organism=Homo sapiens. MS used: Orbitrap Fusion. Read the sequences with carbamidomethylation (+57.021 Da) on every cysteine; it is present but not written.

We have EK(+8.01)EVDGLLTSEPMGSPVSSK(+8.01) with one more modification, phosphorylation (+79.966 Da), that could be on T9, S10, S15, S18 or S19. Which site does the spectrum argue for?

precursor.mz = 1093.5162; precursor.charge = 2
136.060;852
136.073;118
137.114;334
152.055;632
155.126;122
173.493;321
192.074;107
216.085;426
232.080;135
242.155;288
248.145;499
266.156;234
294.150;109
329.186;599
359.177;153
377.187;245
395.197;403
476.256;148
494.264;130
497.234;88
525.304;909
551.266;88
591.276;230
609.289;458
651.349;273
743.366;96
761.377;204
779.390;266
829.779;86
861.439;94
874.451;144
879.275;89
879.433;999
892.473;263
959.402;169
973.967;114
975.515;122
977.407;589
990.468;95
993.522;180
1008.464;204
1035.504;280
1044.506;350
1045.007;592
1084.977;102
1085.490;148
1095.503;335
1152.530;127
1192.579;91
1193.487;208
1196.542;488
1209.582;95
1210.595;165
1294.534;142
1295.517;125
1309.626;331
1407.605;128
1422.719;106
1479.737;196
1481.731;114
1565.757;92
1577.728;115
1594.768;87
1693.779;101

There is a fit between y3 at 329.186 and y5 at 525.304 and S15, and none between y3 at 329.186 and y5 at 525.304 and S18. With the modification on S15 there is a fit to y2 at 242.155, y3 at 329.186 and y5 at 525.304; with it on S19 there is not. Ion evidence (y9 at 977.407 and b11 at 1209.582) fits S15, not S10. The modified site is S15, giving EK(+8.01)EVDGLLTSEPMGS(+79.97)PVSSK(+8.01).

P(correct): 99%
Peaks accounted for: 137.114 y1-H2O, 155.126 y1, 242.155 y2, 248.145 b2-H2O, 266.156 b2, 329.186 y3, 377.187 b3-H2O, 395.197 b3, 476.256 b4-H2O, 494.264 b4, 525.304 y5, 591.276 b5-H2O, 609.289 b5, 651.349 y7-H3PO4, 761.377 b7-H2O, 779.390 b7, 874.451 b8-H2O, 879.433 y9-H3PO4, 892.473 b8, 959.402 y9-H2O, 975.515 b9-H2O, 977.407 y9, 993.522 b9, 1008.464 y10-H3PO4, 1044.506 p-H3PO4^2, 1045.007 p-H3PO4^2 iso1, 1084.977 p-NH3^2, 1085.490 p-NH3^2 iso1, 1095.503 y11-H3PO4, 1192.579 b11-NH3, 1193.487 y11, 1196.542 y12-H3PO4, 1209.582 b11, 1294.534 y12, 1295.517 y12 iso1, 1309.626 y13-H3PO4, 1407.605 y13, 1422.719 y14-H3PO4, 1479.737 y15-H3PO4, 1577.728 y15, 1594.768 y16-H3PO4